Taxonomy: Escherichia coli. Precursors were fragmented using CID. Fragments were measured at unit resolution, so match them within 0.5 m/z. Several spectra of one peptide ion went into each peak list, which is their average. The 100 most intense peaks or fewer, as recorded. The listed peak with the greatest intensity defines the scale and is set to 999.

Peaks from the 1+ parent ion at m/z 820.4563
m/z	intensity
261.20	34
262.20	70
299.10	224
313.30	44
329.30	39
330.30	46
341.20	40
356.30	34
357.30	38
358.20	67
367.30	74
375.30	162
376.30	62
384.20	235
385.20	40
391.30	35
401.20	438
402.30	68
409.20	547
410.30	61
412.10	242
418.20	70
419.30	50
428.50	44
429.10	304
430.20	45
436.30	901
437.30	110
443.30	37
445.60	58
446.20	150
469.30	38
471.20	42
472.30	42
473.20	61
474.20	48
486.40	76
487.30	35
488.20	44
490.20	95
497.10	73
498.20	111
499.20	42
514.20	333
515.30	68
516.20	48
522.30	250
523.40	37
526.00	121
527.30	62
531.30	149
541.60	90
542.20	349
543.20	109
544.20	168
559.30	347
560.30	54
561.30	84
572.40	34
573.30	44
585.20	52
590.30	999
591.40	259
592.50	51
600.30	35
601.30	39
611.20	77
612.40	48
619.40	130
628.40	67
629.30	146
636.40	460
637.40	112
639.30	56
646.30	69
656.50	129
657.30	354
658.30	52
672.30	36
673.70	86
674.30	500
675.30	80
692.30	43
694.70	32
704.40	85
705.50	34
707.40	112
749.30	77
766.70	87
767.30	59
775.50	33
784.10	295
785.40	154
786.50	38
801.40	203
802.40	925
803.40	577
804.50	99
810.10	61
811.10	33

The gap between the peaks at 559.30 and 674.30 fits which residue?
The gap comes to 115.00. The residue that fits is aspartate (D), residue mass 115.03.

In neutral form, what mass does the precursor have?
From (m/z − 1.00728) × 1 we get 819.449 Da.

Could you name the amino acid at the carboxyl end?
It is lysine (K).

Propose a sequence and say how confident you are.
#1 IANLFDK | 99%

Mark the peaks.
299.10 b3 | 384.20 a4 | 409.20 y3 | 410.30 y3 M+1 | 522.30 y4 | 523.40 y4 M+1 | 531.30 a5 | 559.30 b5 | 560.30 b5 M+1 | 636.40 y5 | 637.40 y5 M+1 | 657.30 b6-NH3 | 658.30 b6-NH3 M+1 | 674.30 b6 | 675.30 b6 M+1 | 707.40 y6 | 802.40 prec-H2O